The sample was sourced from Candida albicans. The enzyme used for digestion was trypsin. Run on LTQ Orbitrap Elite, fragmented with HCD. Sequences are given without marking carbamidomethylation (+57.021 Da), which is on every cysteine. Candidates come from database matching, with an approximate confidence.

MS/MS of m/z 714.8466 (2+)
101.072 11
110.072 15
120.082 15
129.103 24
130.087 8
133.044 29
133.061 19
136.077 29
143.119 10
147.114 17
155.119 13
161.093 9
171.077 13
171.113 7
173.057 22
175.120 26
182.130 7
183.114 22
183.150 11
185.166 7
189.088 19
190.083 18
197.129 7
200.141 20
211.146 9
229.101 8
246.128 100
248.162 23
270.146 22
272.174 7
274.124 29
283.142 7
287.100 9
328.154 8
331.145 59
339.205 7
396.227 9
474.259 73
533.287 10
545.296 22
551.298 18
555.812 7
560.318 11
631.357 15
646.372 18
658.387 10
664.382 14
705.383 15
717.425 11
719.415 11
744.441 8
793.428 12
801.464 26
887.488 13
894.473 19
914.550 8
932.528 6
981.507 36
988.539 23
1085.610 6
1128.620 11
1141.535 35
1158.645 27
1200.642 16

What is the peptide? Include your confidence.
1) TSVCSTELSAFAR (confidence 0.99)

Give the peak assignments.
981.507 y9; 1141.535 y10; 133.044 imm(C(cam)); 175.120 y1; 270.146 b3-H2O; 894.473 y8; 189.088 b2; 551.298 y5; 646.372 y6-H2O; 120.082 imm(F); 664.382 y6; 171.077 b2-H2O; 793.428 y7; 533.287 y5-H2O; 161.093 a2